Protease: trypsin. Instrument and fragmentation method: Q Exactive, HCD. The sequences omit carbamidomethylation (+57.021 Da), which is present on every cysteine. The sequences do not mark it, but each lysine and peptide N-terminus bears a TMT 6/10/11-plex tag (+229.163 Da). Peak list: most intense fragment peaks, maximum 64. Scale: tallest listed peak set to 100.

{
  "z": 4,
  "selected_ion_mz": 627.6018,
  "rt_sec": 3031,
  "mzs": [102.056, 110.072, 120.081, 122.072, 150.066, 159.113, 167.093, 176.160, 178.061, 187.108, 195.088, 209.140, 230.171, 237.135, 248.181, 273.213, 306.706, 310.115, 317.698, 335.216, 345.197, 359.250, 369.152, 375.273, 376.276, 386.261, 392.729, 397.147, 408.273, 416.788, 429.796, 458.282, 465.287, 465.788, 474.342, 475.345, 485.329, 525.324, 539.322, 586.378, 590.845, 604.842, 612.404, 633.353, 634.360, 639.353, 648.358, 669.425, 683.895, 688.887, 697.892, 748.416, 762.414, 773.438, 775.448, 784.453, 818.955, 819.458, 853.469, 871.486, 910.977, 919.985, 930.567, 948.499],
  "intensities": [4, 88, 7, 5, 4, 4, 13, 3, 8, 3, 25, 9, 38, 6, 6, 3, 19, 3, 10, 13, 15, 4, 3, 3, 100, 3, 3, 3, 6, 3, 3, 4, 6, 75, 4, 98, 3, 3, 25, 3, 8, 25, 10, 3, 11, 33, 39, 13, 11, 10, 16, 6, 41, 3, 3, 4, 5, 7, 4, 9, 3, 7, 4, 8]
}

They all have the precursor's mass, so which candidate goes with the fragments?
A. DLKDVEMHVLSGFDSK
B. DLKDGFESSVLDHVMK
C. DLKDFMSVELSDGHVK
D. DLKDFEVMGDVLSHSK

C, sequence DLKDFMSVELSDGHVK.

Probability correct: 99%
Matched peaks:
102.06 immonium E
110.07 immonium H
120.08 immonium F
159.11 int SV-28
167.09 int GH-28
187.11 int SV
195.09 int GH
209.14 int HV-28
230.17 intact tag
237.14 int HV
306.71 y(3)(2+)
310.12 int DGH
335.22 y(4)(2+)
345.20 b(1)
359.25 y(1)-17
376.28 y(1)
392.73 y(5)(2+)
397.15 int SDGH
408.27 b(3)(2+)
458.28 b(2)
465.79 b(4)(2+)
475.35 y(2)
539.32 b(5)(2+)
586.38 int LKD
604.84 b(6)(2+)
612.40 y(3)
639.35 b(7)-18(2+)
648.36 b(7)(2+)
669.43 y(4)
688.89 b(8)-18(2+)
697.89 b(8)(2+)
762.41 b(9)(2+)
784.45 y(5)
818.96 b(10)(2+)
819.46 b(10)(2+) 13C
853.47 y(6)-18
871.49 y(6)
910.98 b(12)-18(2+)
919.99 b(12)(2+)
930.57 b(4)
948.50 b(13)(2+)